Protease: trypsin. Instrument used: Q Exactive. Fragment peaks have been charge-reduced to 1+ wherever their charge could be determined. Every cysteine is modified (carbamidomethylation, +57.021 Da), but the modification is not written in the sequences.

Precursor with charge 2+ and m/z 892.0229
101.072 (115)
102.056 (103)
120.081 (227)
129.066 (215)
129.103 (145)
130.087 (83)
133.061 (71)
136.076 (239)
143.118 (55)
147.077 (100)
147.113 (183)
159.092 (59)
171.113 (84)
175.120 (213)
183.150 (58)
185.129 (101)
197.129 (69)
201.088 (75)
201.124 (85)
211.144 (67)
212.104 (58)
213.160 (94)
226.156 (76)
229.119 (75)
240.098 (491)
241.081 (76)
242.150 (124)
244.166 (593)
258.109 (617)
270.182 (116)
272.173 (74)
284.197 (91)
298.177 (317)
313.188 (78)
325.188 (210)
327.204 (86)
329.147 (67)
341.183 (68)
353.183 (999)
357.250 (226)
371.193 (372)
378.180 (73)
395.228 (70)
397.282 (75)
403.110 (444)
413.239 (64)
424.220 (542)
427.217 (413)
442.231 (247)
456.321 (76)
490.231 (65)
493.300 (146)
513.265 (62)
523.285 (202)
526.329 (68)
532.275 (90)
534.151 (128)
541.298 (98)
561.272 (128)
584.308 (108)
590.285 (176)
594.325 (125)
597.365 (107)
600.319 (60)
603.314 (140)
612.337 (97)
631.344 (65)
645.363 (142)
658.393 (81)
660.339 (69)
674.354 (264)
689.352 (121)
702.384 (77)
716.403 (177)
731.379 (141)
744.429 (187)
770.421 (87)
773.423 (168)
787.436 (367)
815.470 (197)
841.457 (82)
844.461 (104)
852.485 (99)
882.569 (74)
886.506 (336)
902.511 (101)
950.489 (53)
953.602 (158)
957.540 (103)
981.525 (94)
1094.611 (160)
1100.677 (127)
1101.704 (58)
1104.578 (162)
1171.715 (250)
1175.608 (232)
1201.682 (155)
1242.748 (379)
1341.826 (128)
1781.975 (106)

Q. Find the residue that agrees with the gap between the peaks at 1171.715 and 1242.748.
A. The difference is 71.033, which corresponds to alanine (A), residue mass 71.037.

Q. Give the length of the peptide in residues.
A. Its length is 17 residues.

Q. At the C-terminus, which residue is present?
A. Lysine, i.e. K.

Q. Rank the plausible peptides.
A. EQLAVAAFAEALLVIPK - 99%

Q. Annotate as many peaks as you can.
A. 101.072 -> imm(Q), 102.056 -> a1, 120.081 -> imm(F), 129.103 -> y1-H2O, 130.087 -> y1-NH3, 143.118 -> internal AV-CO, 147.113 -> y1, 171.113 -> internal AV, 183.150 -> internal IP-CO, 185.129 -> internal LA, 201.088 -> internal AE, 211.144 -> internal IP, 213.160 -> internal LV, 226.156 -> y2-H2O, 240.098 -> b2-H2O, 241.081 -> b2-NH3, 242.150 -> internal QL, 244.166 -> y2, 258.109 -> b2, 284.197 -> internal LAV, 313.188 -> internal QLA, 353.183 -> b3-H2O, 357.250 -> y3, 371.193 -> b3, 397.282 -> internal ALLV, 424.220 -> b4-H2O, 442.231 -> b4, 456.321 -> y4, 523.285 -> b5-H2O, 541.298 -> b5, 594.325 -> b6-H2O, 612.337 -> b6, 882.569 -> y8, 953.602 -> y9, 1100.677 -> y10, 1171.715 -> y11, 1242.748 -> y12, 1341.826 -> y13